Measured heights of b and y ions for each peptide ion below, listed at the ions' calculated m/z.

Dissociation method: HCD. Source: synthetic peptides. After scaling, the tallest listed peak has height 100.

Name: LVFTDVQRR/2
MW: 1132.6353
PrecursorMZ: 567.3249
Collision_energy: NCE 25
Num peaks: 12
175.119 54 y1
213.160 70 b2
279.677 100 y4^2
337.191 12 y5^2
360.228 17 b3
461.249 55 y7^2
510.783 15 y8^2
558.347 60 y4
576.303 43 b5
774.422 9 y6
921.490 28 y7
959.531 37 b8

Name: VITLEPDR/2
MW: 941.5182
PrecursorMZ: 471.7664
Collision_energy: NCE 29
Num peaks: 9
175.119 9 y1
213.160 19 b2
314.207 5 b3
365.690 1 y6^2
387.199 21 y3
516.241 19 y4
629.325 16 y5
730.373 100 y6
843.457 5 y7

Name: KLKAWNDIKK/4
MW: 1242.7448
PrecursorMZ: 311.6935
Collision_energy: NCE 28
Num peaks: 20
147.113 32 y1
185.644 2 b3^2
194.650 100 y3^2
242.186 11 b2
275.208 67 y2
309.184 3 y5^2
314.202 1 b5^2
334.863 3 y8^3
370.281 1 b3
372.557 9 y9^3
388.292 5 y3
402.224 5 y6^2
428.737 10 b7^2
437.743 11 y7^2
501.790 10 y8^2
503.319 6 y4
617.362 11 y5
803.441 3 y6
856.468 2 b7
874.478 3 y7

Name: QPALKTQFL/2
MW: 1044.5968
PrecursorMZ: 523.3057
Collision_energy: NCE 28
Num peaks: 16
132.102 72 y1
279.170 100 y2
297.156 3 b3
320.195 3 b6^2
407.229 4 y3
410.240 6 b4
410.750 3 y7^2
457.758 26 b8^2
459.276 13 y8^2
508.277 7 y4
636.372 59 y5
639.382 16 b6
749.456 41 y6
820.493 50 y7
914.509 1 b8
917.545 4 y8

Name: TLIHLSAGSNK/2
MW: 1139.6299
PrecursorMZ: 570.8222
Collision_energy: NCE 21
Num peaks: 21
147.113 7 y1
215.139 44 b2
261.156 3 y2
328.223 13 b3
348.188 4 y3
405.209 6 y4
407.214 66 y8^2
463.756 100 y9^2
465.282 26 b4
476.246 7 y5
520.298 6 y10^2
563.278 41 y6
578.366 27 b5
665.398 6 b6
676.362 38 y7
736.435 2 b7
793.457 3 b8
813.421 54 y8
880.489 5 b9
926.505 24 y9
994.532 7 b10